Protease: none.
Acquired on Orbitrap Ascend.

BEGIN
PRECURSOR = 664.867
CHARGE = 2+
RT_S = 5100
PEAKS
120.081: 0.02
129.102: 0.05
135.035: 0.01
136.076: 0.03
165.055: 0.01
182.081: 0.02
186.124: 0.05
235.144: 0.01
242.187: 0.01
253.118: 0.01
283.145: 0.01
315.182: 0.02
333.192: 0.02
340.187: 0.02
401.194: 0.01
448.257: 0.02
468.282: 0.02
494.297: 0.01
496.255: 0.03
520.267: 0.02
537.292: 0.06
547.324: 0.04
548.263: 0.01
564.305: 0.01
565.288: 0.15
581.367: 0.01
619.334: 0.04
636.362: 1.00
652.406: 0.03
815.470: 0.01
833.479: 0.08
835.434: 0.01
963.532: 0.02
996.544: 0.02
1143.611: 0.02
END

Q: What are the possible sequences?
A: GKFYPELKLAY
How sure: almost certain, 99%

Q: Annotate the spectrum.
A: {"120.081": "Imm-F", "136.076": "Imm-Y", "182.081": "y1", "186.124": "b2", "242.187": "int LK", "253.118": "y2", "315.182": "b3-H2O", "333.192": "b3", "340.187": "int PEL", "468.282": "int PELK", "494.297": "y4", "496.255": "b4", "581.367": "int PELKL", "652.406": "int PELKLA", "815.470": "y7-H2O", "833.479": "y7", "835.434": "b7", "963.532": "b8", "996.544": "y8", "1143.611": "y9"}

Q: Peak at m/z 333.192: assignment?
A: The peak at m/z 333.192 is b3: the first 3 residues (GKF), charge 1+.

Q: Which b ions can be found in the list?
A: b2, b3, b4, b7 and b8.

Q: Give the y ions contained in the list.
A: y1, y2, y4, y7, y8 and y9.

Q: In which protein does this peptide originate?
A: ATP-dependent RNA helicase DDX19A (DDX19A, Q9NUU7), residues 185 to 195; number of other genes with the same peptide: 1.